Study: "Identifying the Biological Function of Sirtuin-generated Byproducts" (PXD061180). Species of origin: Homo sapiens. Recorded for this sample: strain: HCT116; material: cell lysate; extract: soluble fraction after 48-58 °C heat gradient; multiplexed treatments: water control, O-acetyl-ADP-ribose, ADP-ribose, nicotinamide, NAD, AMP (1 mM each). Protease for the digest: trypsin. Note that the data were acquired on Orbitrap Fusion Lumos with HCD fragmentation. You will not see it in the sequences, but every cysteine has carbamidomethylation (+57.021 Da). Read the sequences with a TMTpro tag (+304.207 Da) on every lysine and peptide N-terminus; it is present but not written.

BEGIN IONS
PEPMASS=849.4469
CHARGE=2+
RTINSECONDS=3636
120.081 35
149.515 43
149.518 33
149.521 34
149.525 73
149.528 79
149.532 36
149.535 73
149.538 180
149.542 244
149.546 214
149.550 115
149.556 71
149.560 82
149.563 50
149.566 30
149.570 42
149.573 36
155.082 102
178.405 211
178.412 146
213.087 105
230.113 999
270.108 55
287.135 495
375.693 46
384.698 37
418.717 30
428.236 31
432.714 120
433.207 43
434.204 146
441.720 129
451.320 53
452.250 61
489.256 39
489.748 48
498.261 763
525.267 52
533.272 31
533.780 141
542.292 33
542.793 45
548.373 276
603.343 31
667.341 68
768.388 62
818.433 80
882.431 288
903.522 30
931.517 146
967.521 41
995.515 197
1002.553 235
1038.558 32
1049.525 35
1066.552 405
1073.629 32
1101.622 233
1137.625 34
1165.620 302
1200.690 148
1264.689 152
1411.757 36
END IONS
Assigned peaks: {"y2": 230.113, "y3": 287.135, "y4": 434.204, "y5": 533.272, "y8": 818.433, "b1": 452.250, "b8": 1165.620, "b9": 1264.689, "b10": 1411.757, "y2-NH3": 213.087, "y3-NH3": 270.108, "b8-CH4SO": 1101.622, "b9-CH4SO": 1200.690, "a8": 1137.625, "imm F": 120.081}
Candidate: M(+15.99)SVQNLATVFGPN (0.98)
Calculated mass: 1696.8779 Da
Precursor error: +0.8 ppm
Share of listed intensity explained: 35%
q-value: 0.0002
Observed mass: 1696.879 Da
Termini: one end was not made by the enzyme